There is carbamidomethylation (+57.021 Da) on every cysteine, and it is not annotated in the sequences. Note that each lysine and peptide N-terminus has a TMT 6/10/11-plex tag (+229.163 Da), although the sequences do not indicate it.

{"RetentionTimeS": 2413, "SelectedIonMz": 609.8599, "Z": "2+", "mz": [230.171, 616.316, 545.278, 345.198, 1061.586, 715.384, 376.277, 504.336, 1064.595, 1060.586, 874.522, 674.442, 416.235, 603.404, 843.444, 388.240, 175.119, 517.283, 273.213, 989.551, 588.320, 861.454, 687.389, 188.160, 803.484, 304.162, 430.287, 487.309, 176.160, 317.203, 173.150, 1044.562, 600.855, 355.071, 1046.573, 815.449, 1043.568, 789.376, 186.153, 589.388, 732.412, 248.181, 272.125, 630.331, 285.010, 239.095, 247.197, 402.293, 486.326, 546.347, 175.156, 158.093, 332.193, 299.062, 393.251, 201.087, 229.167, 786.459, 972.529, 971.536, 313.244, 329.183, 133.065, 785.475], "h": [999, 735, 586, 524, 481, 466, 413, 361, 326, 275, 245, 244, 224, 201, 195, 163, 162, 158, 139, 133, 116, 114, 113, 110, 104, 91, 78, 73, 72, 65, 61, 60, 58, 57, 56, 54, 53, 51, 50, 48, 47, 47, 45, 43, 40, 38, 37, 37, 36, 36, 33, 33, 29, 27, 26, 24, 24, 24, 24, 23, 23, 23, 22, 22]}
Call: DAEAVQK
Reliability: almost certain
Other candidates: nothing close
Calculated monoisotopic mass: 1217.7021 Da | Mass error: +2.5 ppm | Explained intensity: 67% | Bond coverage: 6 of 6 | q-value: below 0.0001
Peak assignments: 201.087 internal AE; 230.171 tag ion; 272.125 internal AEA; 317.203 a1; 345.198 b1; 376.277 y1; 388.240 a2; 416.235 b2; 486.326 y2-H2O; 487.309 y2-NH3; 504.336 y2; 517.283 a3; 545.278 b3; 588.320 a4; 600.855 parent-H2O++; 603.404 y3; 616.316 b4; 674.442 y4; 687.389 a5; 715.384 b5; 785.475 y5-H2O; 786.459 y5-NH3; 803.484 y5; 815.449 a6; 843.444 b6; 874.522 y6

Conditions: The biological material was derived from Mus musculus. Recorded for this sample: material: spinal cord, Triton X-100 insoluble fraction; extract: 0.5% Triton X-100 insoluble fraction. Enzyme used for proteolysis: trypsin. Data acquired on Orbitrap Fusion Lumos.